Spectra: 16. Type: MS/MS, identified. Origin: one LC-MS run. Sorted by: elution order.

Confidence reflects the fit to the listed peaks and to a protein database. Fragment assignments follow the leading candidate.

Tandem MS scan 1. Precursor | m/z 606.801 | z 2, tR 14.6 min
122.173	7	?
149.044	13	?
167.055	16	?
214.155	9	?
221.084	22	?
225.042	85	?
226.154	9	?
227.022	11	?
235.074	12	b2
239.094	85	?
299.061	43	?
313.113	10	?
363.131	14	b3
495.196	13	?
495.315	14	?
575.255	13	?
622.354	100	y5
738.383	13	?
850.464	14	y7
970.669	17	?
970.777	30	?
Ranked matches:
#1 SM[Oxidation]QIDPKYSK, 0.90
Bonds covered: 3 of 9
From protein: Chaperone protein DnaJ (SS50377_16409, V6LGZ6)

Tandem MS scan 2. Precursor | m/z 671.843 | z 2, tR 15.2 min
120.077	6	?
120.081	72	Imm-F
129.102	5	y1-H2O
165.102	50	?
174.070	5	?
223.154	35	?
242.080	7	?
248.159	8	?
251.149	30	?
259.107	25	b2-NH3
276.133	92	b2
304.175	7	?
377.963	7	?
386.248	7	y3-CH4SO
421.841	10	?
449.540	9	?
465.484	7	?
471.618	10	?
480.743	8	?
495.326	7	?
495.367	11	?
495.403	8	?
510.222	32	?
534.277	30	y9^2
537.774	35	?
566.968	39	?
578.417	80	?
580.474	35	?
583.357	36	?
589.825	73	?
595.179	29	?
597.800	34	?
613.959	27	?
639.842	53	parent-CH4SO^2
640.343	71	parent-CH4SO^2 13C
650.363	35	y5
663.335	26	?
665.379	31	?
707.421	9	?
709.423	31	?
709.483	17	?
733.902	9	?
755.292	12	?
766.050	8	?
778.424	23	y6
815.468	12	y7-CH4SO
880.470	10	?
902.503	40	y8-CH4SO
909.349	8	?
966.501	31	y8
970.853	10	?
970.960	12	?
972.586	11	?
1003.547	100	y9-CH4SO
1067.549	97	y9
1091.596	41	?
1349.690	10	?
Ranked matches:
#1 FQTSTQSIM[Oxidation]RK, 0.90
Bonds covered: 4 of 10

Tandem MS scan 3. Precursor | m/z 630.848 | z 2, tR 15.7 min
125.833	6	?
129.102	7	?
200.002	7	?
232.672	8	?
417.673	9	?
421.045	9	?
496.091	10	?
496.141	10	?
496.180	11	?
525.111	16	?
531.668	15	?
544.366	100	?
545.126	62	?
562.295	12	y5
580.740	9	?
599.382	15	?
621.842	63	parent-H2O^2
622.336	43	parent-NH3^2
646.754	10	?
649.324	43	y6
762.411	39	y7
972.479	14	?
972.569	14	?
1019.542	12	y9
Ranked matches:
#1 QIEKLSSSNVR, 0.90
Bonds covered: 4 of 10

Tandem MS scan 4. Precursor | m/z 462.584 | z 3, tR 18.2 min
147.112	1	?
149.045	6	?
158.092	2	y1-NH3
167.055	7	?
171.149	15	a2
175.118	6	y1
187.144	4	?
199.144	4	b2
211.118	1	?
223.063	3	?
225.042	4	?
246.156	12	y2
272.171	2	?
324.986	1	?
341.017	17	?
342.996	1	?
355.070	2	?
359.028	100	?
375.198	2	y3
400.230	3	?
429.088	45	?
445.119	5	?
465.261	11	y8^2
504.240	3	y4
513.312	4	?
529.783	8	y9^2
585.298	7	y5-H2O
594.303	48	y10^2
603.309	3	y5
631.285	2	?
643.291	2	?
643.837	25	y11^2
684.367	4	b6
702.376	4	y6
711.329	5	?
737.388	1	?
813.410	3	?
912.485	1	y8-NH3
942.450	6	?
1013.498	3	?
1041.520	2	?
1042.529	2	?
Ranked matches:
#1 VVEEARVVEEAR, 0.99
Bonds covered: 10 of 11

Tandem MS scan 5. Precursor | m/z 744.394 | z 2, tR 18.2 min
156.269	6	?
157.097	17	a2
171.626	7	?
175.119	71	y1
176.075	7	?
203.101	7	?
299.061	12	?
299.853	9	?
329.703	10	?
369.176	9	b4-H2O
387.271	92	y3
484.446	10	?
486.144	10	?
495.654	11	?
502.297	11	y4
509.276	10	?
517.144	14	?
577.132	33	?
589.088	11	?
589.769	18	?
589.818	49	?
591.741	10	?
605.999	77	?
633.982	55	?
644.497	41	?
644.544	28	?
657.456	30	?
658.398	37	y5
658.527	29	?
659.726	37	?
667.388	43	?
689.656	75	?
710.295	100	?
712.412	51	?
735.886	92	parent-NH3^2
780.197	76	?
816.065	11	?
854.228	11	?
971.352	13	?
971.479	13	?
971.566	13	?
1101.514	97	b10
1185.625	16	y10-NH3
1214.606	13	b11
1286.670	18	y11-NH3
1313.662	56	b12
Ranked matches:
#1 SPTTTQVDRDIVR, 0.90
Bonds covered: 5 of 12
From protein: inorganic diphosphatase (SS50377_11751, V6LU25)

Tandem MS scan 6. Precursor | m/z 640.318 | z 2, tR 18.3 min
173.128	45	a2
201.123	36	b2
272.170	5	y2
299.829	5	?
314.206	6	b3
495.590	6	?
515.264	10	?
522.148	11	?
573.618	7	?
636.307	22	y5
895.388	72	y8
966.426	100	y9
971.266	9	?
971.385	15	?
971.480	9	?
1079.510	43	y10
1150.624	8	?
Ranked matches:
#1 TVIAGSDSYNPR, 0.90
Bonds covered: 5 of 11
From protein: HECT E3 ubiquitin-protein ligase (SS50377_13985, V6LYU4)

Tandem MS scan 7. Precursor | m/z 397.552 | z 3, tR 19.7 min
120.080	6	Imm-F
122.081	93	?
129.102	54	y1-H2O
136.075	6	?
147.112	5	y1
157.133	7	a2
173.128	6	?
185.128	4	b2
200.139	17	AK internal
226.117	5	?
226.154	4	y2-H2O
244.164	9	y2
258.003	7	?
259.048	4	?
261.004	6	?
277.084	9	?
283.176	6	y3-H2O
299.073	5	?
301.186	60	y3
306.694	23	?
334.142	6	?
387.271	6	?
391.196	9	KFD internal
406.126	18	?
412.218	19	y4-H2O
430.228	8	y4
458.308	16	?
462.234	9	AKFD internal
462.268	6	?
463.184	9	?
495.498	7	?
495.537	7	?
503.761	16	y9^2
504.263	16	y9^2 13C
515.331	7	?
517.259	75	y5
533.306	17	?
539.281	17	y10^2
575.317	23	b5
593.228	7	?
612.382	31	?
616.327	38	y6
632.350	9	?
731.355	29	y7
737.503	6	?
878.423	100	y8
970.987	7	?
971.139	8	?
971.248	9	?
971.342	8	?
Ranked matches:
#1 LAKFDVSEGPK, 0.99
Bonds covered: 10 of 10
From protein: Uncharacterized protein (SS50377_17356, V6LFI3)

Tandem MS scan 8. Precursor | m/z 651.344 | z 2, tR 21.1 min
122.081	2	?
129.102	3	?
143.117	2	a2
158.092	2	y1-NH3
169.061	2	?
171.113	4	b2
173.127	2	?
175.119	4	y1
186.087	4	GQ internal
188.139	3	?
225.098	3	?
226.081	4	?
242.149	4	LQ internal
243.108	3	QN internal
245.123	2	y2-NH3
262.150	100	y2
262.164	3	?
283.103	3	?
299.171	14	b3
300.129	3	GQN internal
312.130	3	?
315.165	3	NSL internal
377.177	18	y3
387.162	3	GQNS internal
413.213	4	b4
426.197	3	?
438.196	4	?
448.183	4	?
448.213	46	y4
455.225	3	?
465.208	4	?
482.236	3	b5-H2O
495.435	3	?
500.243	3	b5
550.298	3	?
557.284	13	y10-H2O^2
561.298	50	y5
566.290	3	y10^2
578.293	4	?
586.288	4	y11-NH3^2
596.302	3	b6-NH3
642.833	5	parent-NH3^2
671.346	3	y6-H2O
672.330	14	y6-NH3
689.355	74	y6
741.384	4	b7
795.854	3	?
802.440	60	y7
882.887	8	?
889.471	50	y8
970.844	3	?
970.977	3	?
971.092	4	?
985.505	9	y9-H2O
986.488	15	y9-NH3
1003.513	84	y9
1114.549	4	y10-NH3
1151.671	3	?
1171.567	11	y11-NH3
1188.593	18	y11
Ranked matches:
#1 LGQNSLQIADSR, 0.99
Bonds covered: 11 of 11
From protein: Uncharacterized protein (SS50377_15588, V6LUV1)

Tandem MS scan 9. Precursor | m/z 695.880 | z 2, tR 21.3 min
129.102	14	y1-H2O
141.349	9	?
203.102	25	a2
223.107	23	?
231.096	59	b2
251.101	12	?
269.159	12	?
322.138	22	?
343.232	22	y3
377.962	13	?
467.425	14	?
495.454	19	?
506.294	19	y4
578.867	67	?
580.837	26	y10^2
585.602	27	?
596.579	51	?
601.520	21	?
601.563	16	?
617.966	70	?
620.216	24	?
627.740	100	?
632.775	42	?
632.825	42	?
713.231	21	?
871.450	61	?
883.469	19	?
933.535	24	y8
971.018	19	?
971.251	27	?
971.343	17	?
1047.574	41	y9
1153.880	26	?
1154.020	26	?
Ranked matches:
#1 TELNGEIKYPVK, 0.90
Bonds covered: 5 of 11
From protein: TCP-1 chaperonin subunit alpha (SS50377_12985, V6M1G6)

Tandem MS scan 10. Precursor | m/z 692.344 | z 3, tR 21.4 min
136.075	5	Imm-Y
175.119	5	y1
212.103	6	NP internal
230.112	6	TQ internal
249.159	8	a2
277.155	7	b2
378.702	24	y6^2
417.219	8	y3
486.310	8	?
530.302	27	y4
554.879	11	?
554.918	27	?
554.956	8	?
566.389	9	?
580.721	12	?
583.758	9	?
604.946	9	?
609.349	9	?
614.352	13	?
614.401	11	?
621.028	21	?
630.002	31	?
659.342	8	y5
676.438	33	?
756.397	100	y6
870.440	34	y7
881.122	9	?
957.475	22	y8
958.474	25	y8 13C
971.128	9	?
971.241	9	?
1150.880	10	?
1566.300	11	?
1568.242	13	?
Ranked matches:
#1 LYQNQETQLSNPELNQR, 0.99
Bonds covered: 8 of 16
From protein: CCR4-NOT transcription complex subunit-containing protein (SS50377_12125, V6LSV7)

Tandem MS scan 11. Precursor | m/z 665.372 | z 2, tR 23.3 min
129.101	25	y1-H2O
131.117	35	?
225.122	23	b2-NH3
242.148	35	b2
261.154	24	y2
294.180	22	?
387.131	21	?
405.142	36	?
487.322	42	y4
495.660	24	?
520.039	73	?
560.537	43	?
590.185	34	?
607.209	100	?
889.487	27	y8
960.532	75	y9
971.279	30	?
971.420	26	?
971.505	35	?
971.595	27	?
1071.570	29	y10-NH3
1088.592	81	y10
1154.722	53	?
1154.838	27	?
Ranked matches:
#1 LQQADSSILLNK, 0.90
Bonds covered: 5 of 11
From protein: Uncharacterized protein (SS50377_17785, V6LP23)

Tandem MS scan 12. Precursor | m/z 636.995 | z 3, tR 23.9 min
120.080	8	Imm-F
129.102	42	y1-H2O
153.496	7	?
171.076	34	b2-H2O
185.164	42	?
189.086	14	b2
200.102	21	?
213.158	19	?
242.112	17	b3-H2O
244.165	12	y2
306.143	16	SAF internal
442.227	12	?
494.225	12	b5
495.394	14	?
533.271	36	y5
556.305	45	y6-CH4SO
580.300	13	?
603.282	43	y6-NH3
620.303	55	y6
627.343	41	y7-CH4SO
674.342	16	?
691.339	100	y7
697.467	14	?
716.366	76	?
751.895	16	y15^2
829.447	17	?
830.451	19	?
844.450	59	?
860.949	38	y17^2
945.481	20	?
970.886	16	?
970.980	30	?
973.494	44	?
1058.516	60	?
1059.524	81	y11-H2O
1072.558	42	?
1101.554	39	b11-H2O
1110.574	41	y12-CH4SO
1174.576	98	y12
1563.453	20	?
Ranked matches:
#1 TSAFSLKPAESVASAM[Oxidation]APK, 0.90
Bonds covered: 8 of 18
From protein: Eukaryotic peptide chain release factor GTP-binding subunit (SS50377_16938, V6LR73)
Apparently also in the isolation window: LVNDILNENAR (2+, m/z 635.84): 213.16 is b2; 442.23 is b4; 716.37 is y6; 829.45 is y7; 1058.52 is y9

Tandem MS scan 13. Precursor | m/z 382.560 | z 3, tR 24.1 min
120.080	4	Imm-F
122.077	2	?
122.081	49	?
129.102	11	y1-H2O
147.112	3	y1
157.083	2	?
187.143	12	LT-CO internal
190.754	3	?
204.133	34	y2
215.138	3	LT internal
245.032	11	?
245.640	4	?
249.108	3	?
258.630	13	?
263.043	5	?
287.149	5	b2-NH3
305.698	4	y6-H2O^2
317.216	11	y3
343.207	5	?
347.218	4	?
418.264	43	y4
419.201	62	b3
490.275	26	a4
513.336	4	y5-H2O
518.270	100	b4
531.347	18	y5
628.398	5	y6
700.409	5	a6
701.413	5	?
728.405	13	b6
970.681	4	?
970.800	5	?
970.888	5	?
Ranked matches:
#1 FRDVPLTIGK, 0.99
Bonds covered: 7 of 9
From protein: DNA helicase (SS50377_14234, V6LLV5)

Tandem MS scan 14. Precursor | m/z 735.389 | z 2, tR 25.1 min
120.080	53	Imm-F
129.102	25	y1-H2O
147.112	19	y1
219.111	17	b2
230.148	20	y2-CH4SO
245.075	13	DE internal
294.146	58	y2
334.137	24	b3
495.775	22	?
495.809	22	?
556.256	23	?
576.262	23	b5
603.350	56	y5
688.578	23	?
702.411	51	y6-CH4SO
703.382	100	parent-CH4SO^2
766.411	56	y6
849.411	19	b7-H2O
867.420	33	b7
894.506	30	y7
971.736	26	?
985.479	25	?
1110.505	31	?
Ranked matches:
#1 FADELKYPIVM[Oxidation]K, 0.99
Bonds covered: 7 of 11
From protein: Acetyl-CoA synthetase (SS50377_17557, K7R1J6)

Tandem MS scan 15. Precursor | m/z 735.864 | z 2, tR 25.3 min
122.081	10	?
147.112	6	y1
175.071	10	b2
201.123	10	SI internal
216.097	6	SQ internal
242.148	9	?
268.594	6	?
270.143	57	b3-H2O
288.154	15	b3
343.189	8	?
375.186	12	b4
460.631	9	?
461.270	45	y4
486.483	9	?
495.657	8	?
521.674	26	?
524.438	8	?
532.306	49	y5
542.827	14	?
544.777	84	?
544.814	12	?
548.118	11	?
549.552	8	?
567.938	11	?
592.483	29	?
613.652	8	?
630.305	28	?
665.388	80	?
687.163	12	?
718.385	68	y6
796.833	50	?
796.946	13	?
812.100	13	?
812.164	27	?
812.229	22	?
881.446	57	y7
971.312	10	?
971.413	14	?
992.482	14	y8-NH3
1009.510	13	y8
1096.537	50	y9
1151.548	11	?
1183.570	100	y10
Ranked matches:
#1 SSISSQYWASNLK, 0.99
Bonds covered: 9 of 12
From protein: Endonuclease/Exonuclease/phosphatase family protein (SS50377_16574, V6LGV3)

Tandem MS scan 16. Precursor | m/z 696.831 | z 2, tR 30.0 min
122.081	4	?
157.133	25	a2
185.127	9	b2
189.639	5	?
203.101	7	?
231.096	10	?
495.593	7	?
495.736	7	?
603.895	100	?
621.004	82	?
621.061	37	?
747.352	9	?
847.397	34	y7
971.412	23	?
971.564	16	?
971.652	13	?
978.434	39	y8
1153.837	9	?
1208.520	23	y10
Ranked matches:
#1 ALTEMTSYFMAK, 0.90
Bonds covered: 3 of 11

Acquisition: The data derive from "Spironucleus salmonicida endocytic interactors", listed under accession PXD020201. Species sampled: Spironucleus salmonicida. Sample conditions: extract: native anti-HA co-immunoprecipitation eluate. The protease here was trypsin. Measured on Orbitrap Fusion Lumos.